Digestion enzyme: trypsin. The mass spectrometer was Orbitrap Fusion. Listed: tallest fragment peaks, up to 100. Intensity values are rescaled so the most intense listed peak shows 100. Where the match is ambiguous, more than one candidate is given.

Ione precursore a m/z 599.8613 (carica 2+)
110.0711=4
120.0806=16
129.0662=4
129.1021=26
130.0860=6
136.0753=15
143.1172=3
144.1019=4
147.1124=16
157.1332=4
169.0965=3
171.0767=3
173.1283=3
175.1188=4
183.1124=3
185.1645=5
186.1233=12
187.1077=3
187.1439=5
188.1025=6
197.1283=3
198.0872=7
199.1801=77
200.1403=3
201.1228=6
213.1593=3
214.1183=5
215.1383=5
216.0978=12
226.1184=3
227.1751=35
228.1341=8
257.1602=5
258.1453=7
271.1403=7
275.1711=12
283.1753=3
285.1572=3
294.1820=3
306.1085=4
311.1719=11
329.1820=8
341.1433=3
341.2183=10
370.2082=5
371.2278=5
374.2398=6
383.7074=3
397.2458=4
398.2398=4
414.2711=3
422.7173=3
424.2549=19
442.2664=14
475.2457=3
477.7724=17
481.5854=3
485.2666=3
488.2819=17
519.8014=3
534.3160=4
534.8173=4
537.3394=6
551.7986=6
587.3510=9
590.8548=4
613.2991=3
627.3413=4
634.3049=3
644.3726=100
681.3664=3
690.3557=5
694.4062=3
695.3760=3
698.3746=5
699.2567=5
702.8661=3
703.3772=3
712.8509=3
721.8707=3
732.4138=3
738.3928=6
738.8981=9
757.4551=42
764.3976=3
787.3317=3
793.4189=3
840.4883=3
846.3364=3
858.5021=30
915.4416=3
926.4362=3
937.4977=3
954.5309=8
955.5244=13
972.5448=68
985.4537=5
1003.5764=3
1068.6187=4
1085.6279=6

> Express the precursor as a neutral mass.
It is 1197.708 Da, since (m/z − 1.00728) × 2 gives that value.

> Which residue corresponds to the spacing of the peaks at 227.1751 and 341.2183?
A difference of 114.0432 is observed; it matches asparagine (N), residue mass 114.0429.

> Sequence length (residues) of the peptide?
It contains 11 residues.

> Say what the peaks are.
147.1124 is y1 +K, 275.1711 is y2 +Q, 374.2398 is y3 +V, 488.2819 is y4 +N, 587.3510 is y5 +V, 294.1820 is y5++, 644.3726 is y6 +G, 757.4551 is y7 +I, 858.5021 is y8 +T, 972.5448 is y9 +N, 1085.6279 is y10 +L, 227.1751 is b2 +LL, 341.2183 is b3 +N, 442.2664 is b4 +T, 129.1021 is y1-H2O, 130.0860 is y1-NH3, 257.1602 is y2-H2O, 258.1453 is y2-NH3, 627.3413 is y6-NH3, 840.4883 is y8-H2O, 954.5309 is y9-H2O, 955.5244 is y9-NH3, 477.7724 is y9-H2O++, 534.3160 is y10-H2O++, 424.2549 is b4-H2O, 537.3394 is b5-H2O, 694.4062 is b7-NH3, 199.1801 is a2, 414.2711 is a4, 590.8548 is precursor-H2O++, 186.1233 is int VN-CO, 187.1439 is int TI-CO, 188.1025 is int NT-CO, 197.1283 is int TI-H2O, 198.0872 is int NT-H2O, 200.1403 is int LN-CO, 214.1183 is int VN, 215.1383 is int TI, 216.0978 is int NT, 228.1341 is int LN, 271.1403 is int GVN, 311.1719 is int LNT-H2O, 329.1820 is int LNT, 370.2082 is int GVNV, 371.2278 is int TIGV, 534.8173 is y10-H2O++ isotope

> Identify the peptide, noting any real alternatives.
LLNTIGVNVQK, confident

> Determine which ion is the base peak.
At m/z 644.3726: y6, corresponding to the last 6 residues (GVNVQK), charge 1+.

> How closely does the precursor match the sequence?
Calculation gives m/z 599.8613, hence an error of -0.1 ppm.

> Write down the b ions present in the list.
b2, b3 and b4.

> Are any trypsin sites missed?
No missed sites.